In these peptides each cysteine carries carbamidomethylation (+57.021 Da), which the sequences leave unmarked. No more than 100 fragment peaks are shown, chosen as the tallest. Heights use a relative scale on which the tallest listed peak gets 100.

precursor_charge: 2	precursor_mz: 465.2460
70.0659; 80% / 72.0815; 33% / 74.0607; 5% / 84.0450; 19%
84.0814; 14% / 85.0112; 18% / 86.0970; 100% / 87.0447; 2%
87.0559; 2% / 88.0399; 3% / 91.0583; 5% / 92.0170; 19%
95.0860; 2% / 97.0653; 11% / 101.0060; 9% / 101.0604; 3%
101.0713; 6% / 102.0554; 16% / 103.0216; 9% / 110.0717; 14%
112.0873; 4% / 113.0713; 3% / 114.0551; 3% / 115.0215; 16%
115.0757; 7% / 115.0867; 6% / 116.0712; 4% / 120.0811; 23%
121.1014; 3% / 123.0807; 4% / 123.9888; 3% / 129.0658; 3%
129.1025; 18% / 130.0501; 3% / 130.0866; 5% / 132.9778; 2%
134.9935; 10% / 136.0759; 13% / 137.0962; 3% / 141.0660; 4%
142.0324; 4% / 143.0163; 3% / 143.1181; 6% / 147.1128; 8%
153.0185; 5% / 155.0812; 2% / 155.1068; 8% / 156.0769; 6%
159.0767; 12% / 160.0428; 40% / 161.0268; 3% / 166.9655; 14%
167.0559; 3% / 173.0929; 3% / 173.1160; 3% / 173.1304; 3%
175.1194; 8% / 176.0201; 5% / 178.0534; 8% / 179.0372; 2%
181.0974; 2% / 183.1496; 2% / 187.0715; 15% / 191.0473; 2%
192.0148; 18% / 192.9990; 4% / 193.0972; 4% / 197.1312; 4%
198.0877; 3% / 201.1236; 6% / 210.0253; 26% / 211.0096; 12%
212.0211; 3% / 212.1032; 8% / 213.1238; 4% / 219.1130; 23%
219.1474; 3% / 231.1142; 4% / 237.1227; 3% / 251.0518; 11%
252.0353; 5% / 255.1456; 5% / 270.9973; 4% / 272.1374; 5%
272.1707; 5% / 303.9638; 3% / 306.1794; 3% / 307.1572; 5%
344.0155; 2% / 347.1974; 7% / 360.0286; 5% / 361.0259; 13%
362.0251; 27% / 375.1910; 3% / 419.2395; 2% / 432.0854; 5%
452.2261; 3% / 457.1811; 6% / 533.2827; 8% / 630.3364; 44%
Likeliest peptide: GEIPNFPR (good, 85%)
Modified residues: none | Precursor mass error: +0.8 ppm | Matched intensity: 36% | Source protein: Purine nucleoside phosphorylase (PNP, P00491) | Organism: Homo sapiens | Observed mass: 928.477 Da | Peptide ends: one end was not made by the enzyme | Order not shown by the fragments: G1-E2
Ion assignments: 70.0659 -> immonium P; 84.0450 -> immonium E-H2O; 86.0970 -> immonium L/I; 87.0559 -> immonium N; 102.0554 -> immonium E; 112.0873 -> immonium R-NH3; 120.0811 -> immonium F; 159.0767 -> a2; 175.1194 -> y1; 187.0715 -> b2; 255.1456 -> y2-NH3; 272.1707 -> y2; 307.1572 -> y5-NH3++; 419.2395 -> y3; 533.2827 -> y4; 630.3364 -> y5

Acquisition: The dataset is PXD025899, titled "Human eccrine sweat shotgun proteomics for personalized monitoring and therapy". Derived from Homo sapiens. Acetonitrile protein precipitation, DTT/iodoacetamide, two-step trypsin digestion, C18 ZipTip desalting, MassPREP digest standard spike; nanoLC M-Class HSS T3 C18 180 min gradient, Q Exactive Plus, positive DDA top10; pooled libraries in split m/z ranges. Sample conditions: material: eccrine sweat; clinical group: healthy. The sample was digested using trypsin. MS/MS acquired on Q Exactive Plus. Peaks come from MaxQuant's processed lists, in which most multiply charged fragments are given as 1+.